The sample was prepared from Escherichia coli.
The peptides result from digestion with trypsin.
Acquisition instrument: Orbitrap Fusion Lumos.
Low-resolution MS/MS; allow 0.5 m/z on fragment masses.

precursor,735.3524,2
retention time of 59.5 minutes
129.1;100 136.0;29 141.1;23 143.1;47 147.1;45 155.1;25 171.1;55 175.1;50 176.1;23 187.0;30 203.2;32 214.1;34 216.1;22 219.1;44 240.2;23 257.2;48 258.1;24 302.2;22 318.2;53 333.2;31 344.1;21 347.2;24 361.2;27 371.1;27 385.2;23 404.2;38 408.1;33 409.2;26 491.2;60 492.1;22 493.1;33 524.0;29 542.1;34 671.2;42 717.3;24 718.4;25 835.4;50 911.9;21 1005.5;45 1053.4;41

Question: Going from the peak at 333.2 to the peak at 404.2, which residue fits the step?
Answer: A residue mass of 71.0, that of alanine (A), matches the observed gap of 71.0.

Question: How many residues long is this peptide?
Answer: The peptide is 15 residues long.

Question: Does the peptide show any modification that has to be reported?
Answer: Yes (oxidation on M3).

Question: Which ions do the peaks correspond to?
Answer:
  147.1 y1+ +K
  333.2 y3+ +GE
  404.2 y4+ +A
  491.2 y5+ +S
  835.4 y9+
  1053.4 y11+ +SM
  171.1 b2+ +VA
  318.2 b3+ +M[Oxidation]
  129.1 y1-H2O+
  717.3 y8-NH3+
  718.4 b7-H2O+
  143.1 a2+
  492.1 y5+ isotope

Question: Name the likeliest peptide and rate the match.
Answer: VAM[Oxidation]VSMTGSVSAGEK
Certainty: 95%
Also possible: VAMVSM[Oxidation]TGSVSAGEK (5%)
Same sequence; the site is what is uncertain.